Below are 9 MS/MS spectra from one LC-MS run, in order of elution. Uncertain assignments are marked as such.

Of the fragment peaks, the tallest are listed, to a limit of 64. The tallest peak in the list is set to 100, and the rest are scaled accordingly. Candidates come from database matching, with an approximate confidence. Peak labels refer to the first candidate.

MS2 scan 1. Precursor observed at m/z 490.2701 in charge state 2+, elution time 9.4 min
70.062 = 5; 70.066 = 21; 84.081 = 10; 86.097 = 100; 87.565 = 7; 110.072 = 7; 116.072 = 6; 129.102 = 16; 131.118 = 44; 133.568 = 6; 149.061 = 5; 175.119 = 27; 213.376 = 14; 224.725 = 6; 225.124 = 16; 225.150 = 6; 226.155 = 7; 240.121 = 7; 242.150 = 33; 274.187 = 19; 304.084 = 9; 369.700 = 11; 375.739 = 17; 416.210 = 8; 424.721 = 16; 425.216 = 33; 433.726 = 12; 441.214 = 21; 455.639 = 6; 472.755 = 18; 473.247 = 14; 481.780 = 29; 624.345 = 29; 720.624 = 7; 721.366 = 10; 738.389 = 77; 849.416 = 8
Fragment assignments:
84.081,immonium K-NH3
86.097,immonium L/I
175.119,y1
225.124,b2-NH3
242.150,b2
369.700,y6^2
424.721,y7-H2O^2
425.216,y7-NH3^2
433.726,y7^2
624.345,y5
721.366,y6-NH3
738.389,y6
849.416,y7-NH3
Call: LQNGTYKR (confidence 0.80)
Neutral mass: 978.526 Da

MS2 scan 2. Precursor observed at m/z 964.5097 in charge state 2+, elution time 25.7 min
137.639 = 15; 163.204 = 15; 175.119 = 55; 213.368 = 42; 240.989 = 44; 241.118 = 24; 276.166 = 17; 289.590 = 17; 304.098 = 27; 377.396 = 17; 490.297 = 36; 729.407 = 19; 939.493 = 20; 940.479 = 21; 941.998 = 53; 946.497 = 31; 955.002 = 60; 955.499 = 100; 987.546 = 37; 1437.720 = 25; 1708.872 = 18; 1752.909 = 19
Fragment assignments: no assignments
Call: no confident match
Neutral mass: 1927.005 Da

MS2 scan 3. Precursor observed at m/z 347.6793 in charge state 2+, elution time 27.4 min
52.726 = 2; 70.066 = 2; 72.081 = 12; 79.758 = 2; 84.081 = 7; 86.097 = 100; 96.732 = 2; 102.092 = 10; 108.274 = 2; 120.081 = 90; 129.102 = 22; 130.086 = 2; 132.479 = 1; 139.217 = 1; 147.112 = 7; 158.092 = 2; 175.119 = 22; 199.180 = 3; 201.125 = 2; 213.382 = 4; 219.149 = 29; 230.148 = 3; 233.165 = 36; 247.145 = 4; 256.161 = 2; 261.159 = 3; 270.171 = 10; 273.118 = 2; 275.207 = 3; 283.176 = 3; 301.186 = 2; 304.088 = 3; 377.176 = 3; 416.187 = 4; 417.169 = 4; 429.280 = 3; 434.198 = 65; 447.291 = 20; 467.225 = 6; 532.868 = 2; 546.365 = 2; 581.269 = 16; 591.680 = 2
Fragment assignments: no assignments
Call: none found
Neutral mass: 693.344 Da

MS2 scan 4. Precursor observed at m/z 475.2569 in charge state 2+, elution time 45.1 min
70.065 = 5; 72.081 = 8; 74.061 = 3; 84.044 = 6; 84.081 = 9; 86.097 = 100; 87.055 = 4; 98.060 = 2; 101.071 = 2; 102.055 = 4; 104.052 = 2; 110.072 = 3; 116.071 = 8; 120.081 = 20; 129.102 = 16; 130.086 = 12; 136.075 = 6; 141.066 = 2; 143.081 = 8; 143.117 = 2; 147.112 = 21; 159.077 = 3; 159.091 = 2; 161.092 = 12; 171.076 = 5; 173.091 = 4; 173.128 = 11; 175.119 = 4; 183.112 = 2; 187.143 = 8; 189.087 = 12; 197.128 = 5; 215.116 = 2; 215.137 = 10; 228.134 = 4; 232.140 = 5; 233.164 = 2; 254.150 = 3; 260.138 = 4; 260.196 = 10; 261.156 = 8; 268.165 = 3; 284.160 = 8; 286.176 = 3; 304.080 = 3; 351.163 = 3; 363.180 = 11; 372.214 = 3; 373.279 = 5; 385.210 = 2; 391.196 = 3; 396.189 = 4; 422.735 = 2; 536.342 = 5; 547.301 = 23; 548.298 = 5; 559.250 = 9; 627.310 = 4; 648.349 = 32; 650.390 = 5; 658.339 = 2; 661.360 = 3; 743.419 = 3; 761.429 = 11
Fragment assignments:
74.061,immonium T
86.097,immonium L/I
104.052,immonium M
161.092,a2
171.076,b2-H2O
173.091,internal-TA
175.119,y1
187.143,internal-TL-CO
189.087,b2
197.128,internal-TL-H2O
215.116,y2-NH3
215.137,internal-TL
232.140,y2
268.165,internal-LTA-H2O
284.160,b3-H2O
286.176,internal-LTA
363.180,y3
372.214,y7-H2O^2
385.210,b4-H2O
422.735,y8-H2O^2
547.301,y5
648.349,y6
743.419,y7-H2O
761.429,y7
Call: STLTAIMGR (confidence 0.85)
PTMs: none
Intensity explained: 54%
Backbone bonds with an ion: 6 of 8
From protein: Gfo/Idh/MocA family oxidoreductase (V1I91_04490, A0ABU7IQR7)
Neutral mass: 948.499 Da

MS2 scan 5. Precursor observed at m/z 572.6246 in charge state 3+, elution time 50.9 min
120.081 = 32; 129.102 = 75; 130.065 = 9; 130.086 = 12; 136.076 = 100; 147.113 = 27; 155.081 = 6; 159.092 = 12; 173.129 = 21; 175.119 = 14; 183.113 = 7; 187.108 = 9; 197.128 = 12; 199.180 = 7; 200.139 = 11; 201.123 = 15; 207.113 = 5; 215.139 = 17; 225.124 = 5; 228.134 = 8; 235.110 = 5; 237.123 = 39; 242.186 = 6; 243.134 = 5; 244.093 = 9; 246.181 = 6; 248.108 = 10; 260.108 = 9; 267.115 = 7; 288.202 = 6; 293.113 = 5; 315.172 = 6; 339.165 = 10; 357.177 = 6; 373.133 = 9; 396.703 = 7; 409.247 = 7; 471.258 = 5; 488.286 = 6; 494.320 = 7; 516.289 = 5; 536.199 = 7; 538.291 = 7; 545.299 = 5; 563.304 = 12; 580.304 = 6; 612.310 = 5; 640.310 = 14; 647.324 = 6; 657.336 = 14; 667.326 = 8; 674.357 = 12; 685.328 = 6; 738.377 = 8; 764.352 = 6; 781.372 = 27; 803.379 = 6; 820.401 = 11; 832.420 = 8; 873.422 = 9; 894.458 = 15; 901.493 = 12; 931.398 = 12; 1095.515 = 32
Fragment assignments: no assignments
Call: no confident match
Neutral mass: 1714.852 Da

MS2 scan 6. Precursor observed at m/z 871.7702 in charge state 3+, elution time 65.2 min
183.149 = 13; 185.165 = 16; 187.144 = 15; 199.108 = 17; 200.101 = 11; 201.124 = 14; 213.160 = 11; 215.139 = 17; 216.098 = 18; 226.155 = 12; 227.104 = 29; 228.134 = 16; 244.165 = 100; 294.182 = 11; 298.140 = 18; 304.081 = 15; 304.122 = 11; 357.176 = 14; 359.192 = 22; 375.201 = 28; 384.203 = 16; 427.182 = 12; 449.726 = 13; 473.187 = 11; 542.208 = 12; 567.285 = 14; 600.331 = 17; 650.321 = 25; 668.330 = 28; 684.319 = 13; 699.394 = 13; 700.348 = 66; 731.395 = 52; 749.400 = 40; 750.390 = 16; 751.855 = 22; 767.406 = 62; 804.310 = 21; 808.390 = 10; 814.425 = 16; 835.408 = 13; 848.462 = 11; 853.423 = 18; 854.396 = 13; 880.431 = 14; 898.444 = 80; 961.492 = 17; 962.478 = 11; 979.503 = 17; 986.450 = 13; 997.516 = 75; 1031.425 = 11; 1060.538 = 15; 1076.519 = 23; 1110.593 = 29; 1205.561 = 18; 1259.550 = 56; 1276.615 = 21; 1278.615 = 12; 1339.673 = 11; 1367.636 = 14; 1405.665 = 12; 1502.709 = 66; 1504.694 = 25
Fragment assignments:
185.165,internal-VL-CO
199.108,internal-PE-CO
201.124,internal-TV
213.160,internal-VL
226.155,y2-H2O
227.104,internal-PE
228.134,internal-VQ
244.165,y2
298.140,internal-PEA
357.176,internal-QID
359.192,y3
375.201,b8-H2O^2
384.203,b8^2
427.182,internal-PEAE
449.726,b9^2
542.208,internal-PEAED
567.285,b6
600.331,y5
650.321,b7-H2O
668.330,b7
699.394,y6
749.400,b8-H2O
751.855,y13^2
767.406,b8
808.390,y14^2
814.425,y7
880.431,b9-H2O
898.444,b9
961.492,y8
979.503,b10-H2O
997.516,b10
1076.519,y9
1110.593,b11
1205.561,y10
1276.615,y11
1405.665,y12
1502.709,y13
Call: VHTSAATVMVLPEAEDFDVQIDPK with an M+1 precursor (confidence 0.90)
PTMs: none
Intensity explained: 65%
Backbone bonds with an ion: 16 of 23
Neutral mass: 2612.289 Da (M+1 peak)

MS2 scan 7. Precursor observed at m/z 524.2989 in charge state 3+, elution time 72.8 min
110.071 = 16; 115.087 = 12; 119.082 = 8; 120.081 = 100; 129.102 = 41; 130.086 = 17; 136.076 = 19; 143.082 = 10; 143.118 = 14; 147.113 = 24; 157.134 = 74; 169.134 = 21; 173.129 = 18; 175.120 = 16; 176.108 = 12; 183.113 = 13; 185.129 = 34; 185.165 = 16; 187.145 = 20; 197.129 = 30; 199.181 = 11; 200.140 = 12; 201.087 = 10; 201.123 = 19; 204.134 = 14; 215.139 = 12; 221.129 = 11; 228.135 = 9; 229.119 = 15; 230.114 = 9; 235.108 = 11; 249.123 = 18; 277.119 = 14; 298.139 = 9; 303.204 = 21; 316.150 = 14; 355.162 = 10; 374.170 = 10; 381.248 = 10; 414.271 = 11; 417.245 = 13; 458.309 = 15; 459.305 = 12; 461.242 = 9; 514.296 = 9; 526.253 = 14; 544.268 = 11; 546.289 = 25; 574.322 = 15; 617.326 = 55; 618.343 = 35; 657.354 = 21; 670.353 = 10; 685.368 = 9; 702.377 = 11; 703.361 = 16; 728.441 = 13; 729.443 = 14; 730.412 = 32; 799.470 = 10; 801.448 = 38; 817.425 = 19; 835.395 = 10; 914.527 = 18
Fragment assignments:
129.102,y1-H2O
130.086,y1-NH3
147.113,y1
201.123,a2
204.134,y2
229.119,b2
298.139,b3-H2O
303.204,y3
316.150,b3
526.253,b5-H2O
544.268,b5
657.354,b6
702.377,y7
801.448,y8
914.527,y9
Call: EVSLDILVENGVVGK (confidence 0.90)
PTMs: none
Intensity explained: 24%
Backbone bonds with an ion: 9 of 14
Neutral mass: 1569.875 Da

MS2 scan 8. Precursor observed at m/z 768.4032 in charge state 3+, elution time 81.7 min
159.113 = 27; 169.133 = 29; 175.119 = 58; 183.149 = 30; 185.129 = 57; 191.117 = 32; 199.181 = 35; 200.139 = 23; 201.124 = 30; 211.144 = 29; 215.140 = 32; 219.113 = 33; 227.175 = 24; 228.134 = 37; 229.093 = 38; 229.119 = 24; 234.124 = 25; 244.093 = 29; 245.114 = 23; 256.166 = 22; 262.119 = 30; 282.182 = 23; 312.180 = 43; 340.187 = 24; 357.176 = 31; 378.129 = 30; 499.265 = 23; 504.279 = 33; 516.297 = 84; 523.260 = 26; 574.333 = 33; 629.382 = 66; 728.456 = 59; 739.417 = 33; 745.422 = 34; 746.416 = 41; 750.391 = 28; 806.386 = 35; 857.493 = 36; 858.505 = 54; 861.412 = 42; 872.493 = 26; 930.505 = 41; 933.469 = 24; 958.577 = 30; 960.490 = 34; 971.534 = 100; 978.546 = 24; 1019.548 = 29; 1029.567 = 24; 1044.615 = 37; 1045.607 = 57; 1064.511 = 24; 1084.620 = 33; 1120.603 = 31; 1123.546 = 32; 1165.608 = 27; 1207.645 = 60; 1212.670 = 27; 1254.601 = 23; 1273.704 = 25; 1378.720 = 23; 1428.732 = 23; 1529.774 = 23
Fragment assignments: no assignments
Call: unassigned
Neutral mass: 2302.188 Da

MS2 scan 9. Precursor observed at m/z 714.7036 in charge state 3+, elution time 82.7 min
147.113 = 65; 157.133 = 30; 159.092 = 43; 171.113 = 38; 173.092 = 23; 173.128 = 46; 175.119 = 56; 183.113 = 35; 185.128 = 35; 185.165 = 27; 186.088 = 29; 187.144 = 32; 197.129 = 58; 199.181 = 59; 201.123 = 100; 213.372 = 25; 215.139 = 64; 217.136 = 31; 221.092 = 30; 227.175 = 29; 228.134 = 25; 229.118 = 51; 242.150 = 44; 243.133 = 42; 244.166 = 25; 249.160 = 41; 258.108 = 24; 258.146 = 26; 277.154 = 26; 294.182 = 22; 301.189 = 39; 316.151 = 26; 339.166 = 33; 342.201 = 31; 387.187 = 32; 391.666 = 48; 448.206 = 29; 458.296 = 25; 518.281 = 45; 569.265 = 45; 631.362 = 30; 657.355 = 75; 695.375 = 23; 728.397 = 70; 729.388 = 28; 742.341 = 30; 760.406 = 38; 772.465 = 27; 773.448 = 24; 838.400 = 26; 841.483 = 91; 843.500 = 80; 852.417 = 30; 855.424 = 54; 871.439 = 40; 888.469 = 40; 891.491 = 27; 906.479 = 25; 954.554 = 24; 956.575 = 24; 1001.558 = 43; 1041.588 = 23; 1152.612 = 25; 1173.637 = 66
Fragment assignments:
147.113,y1
215.139,a2
243.133,b2
244.166,y2
301.189,y3
339.166,b3-H2O
657.355,y6
728.397,y7
841.483,y8
954.554,y9
1041.588,y10
Call: ELNAELDTNTSILADLQGPK (confidence 0.90)
PTMs: none
Intensity explained: 22%
Backbone bonds with an ion: 9 of 19
Neutral mass: 2141.089 Da

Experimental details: Sample from Maribacter sp. MAR_2009_72. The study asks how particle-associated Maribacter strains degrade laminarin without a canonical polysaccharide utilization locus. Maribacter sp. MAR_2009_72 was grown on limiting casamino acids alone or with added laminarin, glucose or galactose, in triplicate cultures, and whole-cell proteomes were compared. Sample details: strain: MAR_2009_72 (DSM 29384); material: cells; medium: HaHa_100V with 0.3 g/L casamino acids; treatment: galactose; dose: 2 g/L; time: harvest at OD600 0.25. Digestion of the proteins employed trypsin. Instrument: Q Exactive HF, HCD.